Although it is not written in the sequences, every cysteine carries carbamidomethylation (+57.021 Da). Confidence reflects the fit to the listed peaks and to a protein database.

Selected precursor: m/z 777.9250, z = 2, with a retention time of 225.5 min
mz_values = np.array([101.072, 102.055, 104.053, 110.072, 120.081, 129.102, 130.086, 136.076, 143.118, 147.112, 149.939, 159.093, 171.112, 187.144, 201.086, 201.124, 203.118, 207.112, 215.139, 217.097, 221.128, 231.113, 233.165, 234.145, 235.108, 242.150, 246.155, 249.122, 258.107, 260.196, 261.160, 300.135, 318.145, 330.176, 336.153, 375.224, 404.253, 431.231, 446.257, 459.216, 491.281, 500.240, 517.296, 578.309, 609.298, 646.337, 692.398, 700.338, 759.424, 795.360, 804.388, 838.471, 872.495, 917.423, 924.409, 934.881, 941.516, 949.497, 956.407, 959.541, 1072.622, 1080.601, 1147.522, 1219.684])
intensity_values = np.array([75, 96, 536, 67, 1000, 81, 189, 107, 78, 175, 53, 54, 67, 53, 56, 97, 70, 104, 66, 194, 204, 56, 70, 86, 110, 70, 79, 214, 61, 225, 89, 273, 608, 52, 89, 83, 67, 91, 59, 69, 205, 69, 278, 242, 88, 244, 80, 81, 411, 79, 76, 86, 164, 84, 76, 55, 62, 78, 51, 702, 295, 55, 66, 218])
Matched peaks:
- 147.112: y1+
- 260.196: y2+
- 375.224: y3+
- 446.257: y4+
- 517.296: y5+
- 646.337: y6+
- 759.424: y7+
- 872.495: y8+
- 959.541: y9+
- 1072.622: y10+
- 1219.684: y11+
- 235.108: b2+
- 336.153: b3+
- 129.102: y1-H2O+
- 130.086: y1-NH3+
- 941.516: y9-H2O+
- 217.097: b2-H2O+
- 318.145: b3-H2O+
- 207.112: a2+
- 201.086: internal EA
- 201.124: internal LS
- 221.128: internal TF-CO
- 231.113: internal TF-H2O
- 233.165: internal FL-CO
- 249.122: internal TF
- 258.107: internal AAD
- 261.160: internal FL
- 102.055: imm E
- 120.081: imm F
Potential peptides:
#1 FSTFLSLLEAADLK, near certain
Modifications: none | Calculated mass: 1553.8341 Da | Precursor mass error: +0.9 ppm | Explained intensity: 64% | Bond coverage: 12 of 13 | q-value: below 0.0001 | Observed mass: 1553.835 Da | Order taken from the database: F1-S2

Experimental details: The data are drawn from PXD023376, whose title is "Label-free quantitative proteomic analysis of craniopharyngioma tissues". organism=Homo sapiens. Sample conditions: material: tumor tissue; clinical group: papillary craniopharyngioma. Cleaved with trypsin. These are HCD spectra acquired on Q Exactive Plus.